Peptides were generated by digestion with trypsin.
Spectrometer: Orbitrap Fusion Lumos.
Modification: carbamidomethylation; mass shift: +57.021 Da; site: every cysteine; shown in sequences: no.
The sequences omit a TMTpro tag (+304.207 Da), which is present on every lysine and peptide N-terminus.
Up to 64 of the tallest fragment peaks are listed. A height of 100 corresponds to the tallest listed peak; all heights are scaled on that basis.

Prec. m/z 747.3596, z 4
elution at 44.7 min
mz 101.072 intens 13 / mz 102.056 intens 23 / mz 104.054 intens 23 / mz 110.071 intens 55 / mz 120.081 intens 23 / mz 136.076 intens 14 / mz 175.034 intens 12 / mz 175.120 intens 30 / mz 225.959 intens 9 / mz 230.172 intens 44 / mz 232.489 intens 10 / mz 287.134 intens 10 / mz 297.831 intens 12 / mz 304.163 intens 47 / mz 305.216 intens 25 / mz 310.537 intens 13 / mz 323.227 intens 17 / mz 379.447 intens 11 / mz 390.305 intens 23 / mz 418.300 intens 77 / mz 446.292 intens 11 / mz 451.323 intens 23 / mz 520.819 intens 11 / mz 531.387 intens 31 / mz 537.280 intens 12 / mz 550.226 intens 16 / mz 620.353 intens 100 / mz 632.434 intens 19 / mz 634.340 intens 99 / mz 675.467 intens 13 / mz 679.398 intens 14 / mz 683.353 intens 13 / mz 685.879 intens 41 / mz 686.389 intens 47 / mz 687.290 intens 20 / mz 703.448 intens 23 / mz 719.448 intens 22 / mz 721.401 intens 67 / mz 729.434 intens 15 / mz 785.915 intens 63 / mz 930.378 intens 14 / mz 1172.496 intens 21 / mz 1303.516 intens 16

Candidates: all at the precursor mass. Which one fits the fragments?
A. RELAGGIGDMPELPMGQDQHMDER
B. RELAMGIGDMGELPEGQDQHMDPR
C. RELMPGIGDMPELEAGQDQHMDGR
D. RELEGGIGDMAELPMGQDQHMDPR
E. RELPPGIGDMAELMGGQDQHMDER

The answer is E, RELPPGIGDMAELMGGQDQHMDER. How many b and y ions does each candidate match? 6 for A, 2 for B, 2 for C, 2 for D and 12 for E.

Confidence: almost certain
Fragment assignments: 101.072 -> Imm-Q; 102.056 -> Imm-E; 104.054 -> Imm-M; 110.071 -> Imm-H; 175.120 -> y_1; 287.134 -> y_2-17; 304.163 -> y_2; 305.216 -> intact tag; 550.226 -> y_4; 620.353 -> b_9^2+; 685.879 -> b_10^2+; 687.290 -> y_5; 703.448 -> b_3; 721.401 -> b_11^2+; 785.915 -> b_12^2+; 930.378 -> y_7; 1172.496 -> y_10; 1303.516 -> y_11